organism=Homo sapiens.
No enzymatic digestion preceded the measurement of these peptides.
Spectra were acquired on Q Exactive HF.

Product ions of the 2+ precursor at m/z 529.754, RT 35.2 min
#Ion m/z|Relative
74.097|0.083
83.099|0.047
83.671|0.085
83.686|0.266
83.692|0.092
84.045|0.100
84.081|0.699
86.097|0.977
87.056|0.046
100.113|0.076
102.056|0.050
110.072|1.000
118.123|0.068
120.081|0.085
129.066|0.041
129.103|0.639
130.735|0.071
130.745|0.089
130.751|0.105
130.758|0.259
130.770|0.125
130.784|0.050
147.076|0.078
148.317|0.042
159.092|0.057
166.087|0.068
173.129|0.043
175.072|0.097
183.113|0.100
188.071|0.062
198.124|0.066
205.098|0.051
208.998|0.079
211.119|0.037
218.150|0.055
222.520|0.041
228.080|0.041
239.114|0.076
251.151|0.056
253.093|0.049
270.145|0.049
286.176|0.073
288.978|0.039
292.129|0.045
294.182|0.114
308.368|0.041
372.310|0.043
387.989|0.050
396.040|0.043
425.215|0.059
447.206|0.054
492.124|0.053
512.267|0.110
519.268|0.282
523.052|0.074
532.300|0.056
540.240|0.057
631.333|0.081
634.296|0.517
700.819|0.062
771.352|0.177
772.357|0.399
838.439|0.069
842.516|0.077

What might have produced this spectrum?
SSIHDARSW, very high

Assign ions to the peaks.
86.097 -> immonium L/I; 110.072 -> immonium H; 147.076 -> a2; 159.092 -> immonium W; 175.072 -> b2; 205.098 -> y1; 270.145 -> b3-H2O; 292.129 -> y2; 425.215 -> b4; 519.268 -> y4; 540.240 -> b5; 634.296 -> y5; 771.352 -> y6